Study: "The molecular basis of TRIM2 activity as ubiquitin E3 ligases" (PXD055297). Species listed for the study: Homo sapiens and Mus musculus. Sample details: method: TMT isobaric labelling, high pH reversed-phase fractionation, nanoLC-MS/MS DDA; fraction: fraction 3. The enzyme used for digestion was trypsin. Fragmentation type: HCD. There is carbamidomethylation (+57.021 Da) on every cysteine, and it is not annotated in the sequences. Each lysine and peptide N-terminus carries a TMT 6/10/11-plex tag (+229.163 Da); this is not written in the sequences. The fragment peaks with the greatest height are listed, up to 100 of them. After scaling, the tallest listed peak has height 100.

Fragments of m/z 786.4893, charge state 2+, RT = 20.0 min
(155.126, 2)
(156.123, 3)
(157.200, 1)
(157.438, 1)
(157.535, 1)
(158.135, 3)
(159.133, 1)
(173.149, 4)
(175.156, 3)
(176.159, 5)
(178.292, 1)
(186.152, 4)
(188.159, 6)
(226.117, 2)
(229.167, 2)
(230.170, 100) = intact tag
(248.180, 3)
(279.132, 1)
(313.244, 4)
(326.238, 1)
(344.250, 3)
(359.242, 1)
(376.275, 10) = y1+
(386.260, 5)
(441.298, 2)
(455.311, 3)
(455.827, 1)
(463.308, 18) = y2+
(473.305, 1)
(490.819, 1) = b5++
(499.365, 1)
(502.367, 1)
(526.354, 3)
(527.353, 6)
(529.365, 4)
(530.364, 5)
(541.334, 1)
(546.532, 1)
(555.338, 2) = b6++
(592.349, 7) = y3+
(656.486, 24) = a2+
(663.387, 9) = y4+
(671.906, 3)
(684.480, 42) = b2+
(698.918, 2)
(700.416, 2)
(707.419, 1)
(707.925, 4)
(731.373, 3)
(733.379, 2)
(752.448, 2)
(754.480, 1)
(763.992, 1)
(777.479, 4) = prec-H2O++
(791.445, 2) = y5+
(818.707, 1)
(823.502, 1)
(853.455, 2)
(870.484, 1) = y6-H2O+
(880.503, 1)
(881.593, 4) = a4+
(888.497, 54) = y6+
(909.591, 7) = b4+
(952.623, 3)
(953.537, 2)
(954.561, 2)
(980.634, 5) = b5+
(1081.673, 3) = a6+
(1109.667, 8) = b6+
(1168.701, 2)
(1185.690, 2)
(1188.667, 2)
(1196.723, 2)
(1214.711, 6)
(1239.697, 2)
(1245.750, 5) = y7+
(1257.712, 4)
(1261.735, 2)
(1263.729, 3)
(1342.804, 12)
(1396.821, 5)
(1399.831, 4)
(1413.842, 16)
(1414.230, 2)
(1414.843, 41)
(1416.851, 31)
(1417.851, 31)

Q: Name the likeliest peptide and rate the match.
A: PKPQAESK (99%)

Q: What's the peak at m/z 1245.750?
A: The identity of the m/z 1245.750 peak is y7+: the last 7 residues (KPQAESK), charge 1+.